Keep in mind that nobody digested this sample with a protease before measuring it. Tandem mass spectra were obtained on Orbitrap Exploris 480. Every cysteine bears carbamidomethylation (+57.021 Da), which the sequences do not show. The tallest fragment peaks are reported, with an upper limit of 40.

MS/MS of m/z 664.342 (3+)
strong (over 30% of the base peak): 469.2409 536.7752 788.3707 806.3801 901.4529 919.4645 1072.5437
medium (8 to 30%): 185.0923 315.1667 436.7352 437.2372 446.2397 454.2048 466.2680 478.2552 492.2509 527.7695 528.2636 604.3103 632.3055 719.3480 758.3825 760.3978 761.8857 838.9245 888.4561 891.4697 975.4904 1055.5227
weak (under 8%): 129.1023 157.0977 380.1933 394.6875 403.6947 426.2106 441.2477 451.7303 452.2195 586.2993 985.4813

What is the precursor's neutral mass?
The neutral mass is 1990.004 Da, from (m/z − 1.00728) × 3.

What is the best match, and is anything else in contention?
TNTHPPASLPSQKYPGPQA
Probability correct: 0.99

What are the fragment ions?
int PS-CO 157.10; int PS 185.09; y3 315.17; int PGPQ 380.19; b8-H2O++ 394.69; b8++ 403.69; a4 426.21; int PSQK 441.25; int KYPG 446.24; y5-NH3 452.22; b4 454.20; int PPASL 466.27; y5 469.24; y10-H2O++ 527.77; y10-NH3++ 528.26; y10++ 536.78; int PSQKY 604.31; y6 632.31; b7 719.35; y7 760.40; b14++ 761.89; b8-H2O 788.37; b8 806.38; b16++ 838.92; y8 888.46; a9 891.47; b9-H2O 901.45; b9 919.46; y9 975.49; y10-NH3 1055.52; y10 1072.54

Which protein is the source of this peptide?
Chromogranin-A (CHGA, P10645), residues 181 to 199.

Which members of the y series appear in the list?
y3, y5, y6, y7, y8, y9 and y10.

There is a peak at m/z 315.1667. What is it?
Peak m/z 315.1667 -> y3: the last 3 residues (PQA), charge 1+.

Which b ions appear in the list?
b4, b7, b8, b9, b14 and b16.